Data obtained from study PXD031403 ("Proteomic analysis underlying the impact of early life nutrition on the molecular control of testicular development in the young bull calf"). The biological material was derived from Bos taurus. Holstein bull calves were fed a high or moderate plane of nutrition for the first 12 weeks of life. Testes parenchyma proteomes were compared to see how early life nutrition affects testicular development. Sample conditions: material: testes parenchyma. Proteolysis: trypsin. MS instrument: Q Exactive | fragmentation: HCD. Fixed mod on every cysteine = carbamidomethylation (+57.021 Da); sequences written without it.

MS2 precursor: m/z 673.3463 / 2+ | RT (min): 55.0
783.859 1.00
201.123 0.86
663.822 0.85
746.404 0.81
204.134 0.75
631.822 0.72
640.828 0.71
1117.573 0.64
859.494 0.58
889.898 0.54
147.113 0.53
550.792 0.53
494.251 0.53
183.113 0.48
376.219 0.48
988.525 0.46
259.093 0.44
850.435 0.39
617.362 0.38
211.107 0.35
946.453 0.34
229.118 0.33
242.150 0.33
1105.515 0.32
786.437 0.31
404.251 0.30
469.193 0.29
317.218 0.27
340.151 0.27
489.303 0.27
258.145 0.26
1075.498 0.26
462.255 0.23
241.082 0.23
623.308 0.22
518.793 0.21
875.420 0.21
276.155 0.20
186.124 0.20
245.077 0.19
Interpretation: EVEELEQLTQK, secure
PTMs: none
Calculated mass: 1344.6773 Da
Precursor mass error: +0.6 ppm
Backbone bonds with an ion: 8 of 10
From protein: Zyxin (ZYX, F6PUM3)
Residues: 397-407
Residues whose order the peaks leave open: E1-V2, T9-Q10
Annotation:
783.859 1.00 = n/a
201.123 0.86 = a2
663.822 0.85 = n/a
746.404 0.81 = y6
204.134 0.75 = n/a
631.822 0.72 = n/a
640.828 0.71 = n/a
1117.573 0.64 = y9
859.494 0.58 = y7
889.898 0.54 = n/a
147.113 0.53 = y1
550.792 0.53 = n/a
494.251 0.53 = n/a
183.113 0.48 = n/a
376.219 0.48 = y3
988.525 0.46 = y8
259.093 0.44 = n/a
850.435 0.39 = n/a
617.362 0.38 = y5
211.107 0.35 = b2-H2O
946.453 0.34 = n/a
229.118 0.33 = b2
242.150 0.33 = n/a
1105.515 0.32 = n/a
786.437 0.31 = n/a
404.251 0.30 = n/a
469.193 0.29 = b4-H2O
317.218 0.27 = n/a
340.151 0.27 = b3-H2O
489.303 0.27 = y4
258.145 0.26 = y2-NH3
1075.498 0.26 = n/a
462.255 0.23 = n/a
241.082 0.23 = n/a
623.308 0.22 = n/a
518.793 0.21 = n/a
875.420 0.21 = n/a
276.155 0.20 = n/a
186.124 0.20 = n/a
245.077 0.19 = n/a